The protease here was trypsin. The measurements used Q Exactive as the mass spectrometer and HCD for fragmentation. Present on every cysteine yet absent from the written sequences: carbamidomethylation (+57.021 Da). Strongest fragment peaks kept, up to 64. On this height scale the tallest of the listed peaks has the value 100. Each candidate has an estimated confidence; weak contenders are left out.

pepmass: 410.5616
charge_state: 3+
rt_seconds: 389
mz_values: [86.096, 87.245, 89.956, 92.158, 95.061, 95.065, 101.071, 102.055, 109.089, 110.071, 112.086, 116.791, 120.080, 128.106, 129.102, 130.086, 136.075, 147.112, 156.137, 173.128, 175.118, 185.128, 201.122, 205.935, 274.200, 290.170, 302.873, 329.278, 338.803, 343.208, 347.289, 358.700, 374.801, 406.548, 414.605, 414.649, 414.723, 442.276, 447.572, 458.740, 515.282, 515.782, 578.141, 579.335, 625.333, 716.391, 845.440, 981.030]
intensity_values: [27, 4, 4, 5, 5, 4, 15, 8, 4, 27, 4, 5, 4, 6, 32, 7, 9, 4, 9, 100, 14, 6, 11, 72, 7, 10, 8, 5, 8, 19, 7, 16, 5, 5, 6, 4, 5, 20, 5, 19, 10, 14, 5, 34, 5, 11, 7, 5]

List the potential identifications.
  TVIAQ(+0.98)HHVAPR, 98%

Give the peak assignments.
175.118 y1 | 343.208 y3 | 442.276 y4 | 579.335 y5 | 290.170 y5(2+) | 716.391 y6 | 358.700 y6(2+) | 845.440 y7 | 458.740 y8(2+) | 515.282 y9(2+) | 201.122 b2 | 173.128 a2 | 185.128 IA internal | 86.096 imm(L/I) | 110.071 imm(H) | 112.086 imm(R-NH3)

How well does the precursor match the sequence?
Since the calculated m/z is 410.5632, the error works out to -3.8 ppm.